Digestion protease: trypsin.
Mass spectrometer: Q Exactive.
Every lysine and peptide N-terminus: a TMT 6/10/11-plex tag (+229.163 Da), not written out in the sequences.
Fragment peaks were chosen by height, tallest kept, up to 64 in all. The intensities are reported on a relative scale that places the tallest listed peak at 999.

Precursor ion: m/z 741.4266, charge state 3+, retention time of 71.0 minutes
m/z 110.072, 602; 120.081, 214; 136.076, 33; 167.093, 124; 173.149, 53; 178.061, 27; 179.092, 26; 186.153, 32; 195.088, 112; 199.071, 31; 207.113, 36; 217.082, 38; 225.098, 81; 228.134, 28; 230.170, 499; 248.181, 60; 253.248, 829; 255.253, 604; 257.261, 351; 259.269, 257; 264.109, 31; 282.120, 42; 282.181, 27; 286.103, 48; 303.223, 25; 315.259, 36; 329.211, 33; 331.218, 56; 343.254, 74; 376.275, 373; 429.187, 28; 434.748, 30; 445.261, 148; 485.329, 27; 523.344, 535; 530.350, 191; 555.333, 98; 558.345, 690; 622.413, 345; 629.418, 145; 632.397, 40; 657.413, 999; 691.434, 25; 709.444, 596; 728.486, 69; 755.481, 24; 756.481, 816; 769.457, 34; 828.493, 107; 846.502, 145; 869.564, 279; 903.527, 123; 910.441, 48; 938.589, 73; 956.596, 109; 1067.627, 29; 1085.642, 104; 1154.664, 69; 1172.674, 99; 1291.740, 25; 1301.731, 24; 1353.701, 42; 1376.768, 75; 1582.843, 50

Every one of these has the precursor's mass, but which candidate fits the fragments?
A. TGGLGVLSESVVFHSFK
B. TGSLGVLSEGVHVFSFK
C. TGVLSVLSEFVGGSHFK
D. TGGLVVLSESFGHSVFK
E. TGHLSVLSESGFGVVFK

Option D: TGGLVVLSESFGHSVFK.

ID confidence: 0.99
Fragment assignments: 110.072 is imm H; 120.081 is imm F; 167.093 is internal GH-CO; 195.088 is internal GH; 199.071 is internal SE-H2O; 217.082 is internal SE; 225.098 is internal HS; 228.134 is internal GGL; 230.170 is cleaved tag; 264.109 is internal GHS-H2O; 282.120 is internal GHS; 303.223 is a1; 331.218 is b1; 376.275 is y1; 429.187 is internal SFGH; 445.261 is b3; 523.344 is y2; 530.350 is a4; 558.345 is b4; 622.413 is y3; 629.418 is a5; 657.413 is b5; 691.434 is y4-H2O; 709.444 is y4; 728.486 is a6; 756.481 is b6; 828.493 is y5-H2O; 846.502 is y5; 869.564 is b7; 903.527 is y6; 938.589 is b8-H2O; 956.596 is b8; 1067.627 is b9-H2O; 1085.642 is b9; 1154.664 is b10-H2O; 1172.674 is b10; 1301.731 is b11-H2O; 1353.701 is y10; 1376.768 is b12; 1582.843 is b14-H2O